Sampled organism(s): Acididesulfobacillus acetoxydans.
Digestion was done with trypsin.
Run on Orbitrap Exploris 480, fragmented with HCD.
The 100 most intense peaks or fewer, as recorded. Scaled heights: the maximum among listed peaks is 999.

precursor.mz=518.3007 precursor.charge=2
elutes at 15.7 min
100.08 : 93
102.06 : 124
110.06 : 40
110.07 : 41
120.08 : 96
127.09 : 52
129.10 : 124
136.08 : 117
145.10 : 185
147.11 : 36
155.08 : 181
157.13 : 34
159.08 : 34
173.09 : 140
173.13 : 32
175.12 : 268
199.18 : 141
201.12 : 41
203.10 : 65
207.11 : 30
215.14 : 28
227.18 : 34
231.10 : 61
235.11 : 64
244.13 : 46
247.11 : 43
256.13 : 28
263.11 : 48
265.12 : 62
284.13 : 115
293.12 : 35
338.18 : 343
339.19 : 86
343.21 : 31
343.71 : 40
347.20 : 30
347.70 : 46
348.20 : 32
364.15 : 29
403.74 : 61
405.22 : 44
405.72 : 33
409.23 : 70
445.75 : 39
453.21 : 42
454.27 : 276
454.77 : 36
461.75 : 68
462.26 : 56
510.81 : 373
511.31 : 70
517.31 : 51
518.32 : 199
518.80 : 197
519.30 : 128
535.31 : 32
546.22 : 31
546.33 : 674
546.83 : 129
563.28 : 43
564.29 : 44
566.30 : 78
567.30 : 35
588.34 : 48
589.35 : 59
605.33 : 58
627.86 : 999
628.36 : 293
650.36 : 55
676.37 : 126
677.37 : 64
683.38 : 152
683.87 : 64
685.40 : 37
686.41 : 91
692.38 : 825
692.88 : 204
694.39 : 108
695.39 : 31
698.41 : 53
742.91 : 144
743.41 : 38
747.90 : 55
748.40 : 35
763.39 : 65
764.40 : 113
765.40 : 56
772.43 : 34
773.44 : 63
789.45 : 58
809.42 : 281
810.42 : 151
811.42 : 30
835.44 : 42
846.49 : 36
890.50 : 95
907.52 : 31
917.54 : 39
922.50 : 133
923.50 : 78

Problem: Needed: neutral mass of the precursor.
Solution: 1034.587 Da [(m/z − 1.00728) × 2].

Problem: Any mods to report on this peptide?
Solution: Modifications to report: none.

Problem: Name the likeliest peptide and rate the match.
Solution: ILDKLDYR
Reliability: 99%

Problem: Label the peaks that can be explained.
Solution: y2+ = 338.18, y6+ = 809.42, y1+ = 175.12, y6+ isotope = 810.42, a2+ = 199.18, y7+ = 922.50, Imm-Y = 136.08, y5+ = 694.39, y2+ isotope = 339.19, y7+ isotope = 923.50, y4+ = 566.30, y7++ = 461.75, y7++ isotope = 462.26, b6+ = 698.41, y5++ = 347.70, y6++ = 405.22, y3+ = 453.21, y4+ isotope = 567.30, b2+ = 227.18, y6++ isotope = 405.72, y5++ isotope = 348.20, y5+ isotope = 695.39, y6+ 2nd isotope = 811.42
Likely interfering peptide: FDSPASAAIR (2+), giving b2+ = 263.11, y5+ = 517.31, y6+ = 588.34, y7+ = 685.40, y8+ = 772.43